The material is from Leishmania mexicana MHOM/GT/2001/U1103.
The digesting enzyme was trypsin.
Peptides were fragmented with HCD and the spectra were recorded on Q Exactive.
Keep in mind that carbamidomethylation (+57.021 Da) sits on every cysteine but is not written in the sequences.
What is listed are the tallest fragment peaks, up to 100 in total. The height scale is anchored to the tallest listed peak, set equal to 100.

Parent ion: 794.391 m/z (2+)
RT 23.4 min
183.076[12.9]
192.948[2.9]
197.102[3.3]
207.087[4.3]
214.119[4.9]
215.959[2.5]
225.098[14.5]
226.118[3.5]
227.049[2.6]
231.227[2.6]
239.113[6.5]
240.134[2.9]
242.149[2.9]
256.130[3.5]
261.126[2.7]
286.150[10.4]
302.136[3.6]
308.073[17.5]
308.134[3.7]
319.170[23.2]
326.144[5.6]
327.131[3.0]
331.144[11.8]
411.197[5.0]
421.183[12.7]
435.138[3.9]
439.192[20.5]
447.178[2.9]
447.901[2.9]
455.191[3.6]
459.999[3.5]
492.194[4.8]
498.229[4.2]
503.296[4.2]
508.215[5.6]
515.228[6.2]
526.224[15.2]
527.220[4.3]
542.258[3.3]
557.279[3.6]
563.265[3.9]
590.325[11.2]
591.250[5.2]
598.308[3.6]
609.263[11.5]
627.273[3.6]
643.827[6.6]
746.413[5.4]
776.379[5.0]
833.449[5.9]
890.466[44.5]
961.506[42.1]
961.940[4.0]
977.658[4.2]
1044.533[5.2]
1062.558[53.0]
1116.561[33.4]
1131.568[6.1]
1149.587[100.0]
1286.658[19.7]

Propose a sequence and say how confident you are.
1) [Acetyl]-SATHSTAGSGVSSLQR	almost certain

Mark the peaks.
b2-H2O 183.076, HS-CO internal 197.102, HS-H2O internal 207.087, HS internal 225.098, TH internal 239.113, LQ internal 242.149, y2-NH3 286.150, b3 302.136, THS-H2O internal 308.134, THS internal 326.144, a4 411.197, b4-H2O 421.183, b4 439.192, a5 498.229, y4 503.296, b5-H2O 508.215, b5 526.224, y5 590.325, b6-H2O 609.263, b6 627.273, y13++ 643.827, y7 746.413, y8 833.449, y9 890.466, y10 961.506, y11-H2O 1044.533, y11 1062.558, y12-H2O 1131.568, y12 1149.587, y13 1286.658

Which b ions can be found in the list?
b3, b4, b5 and b6.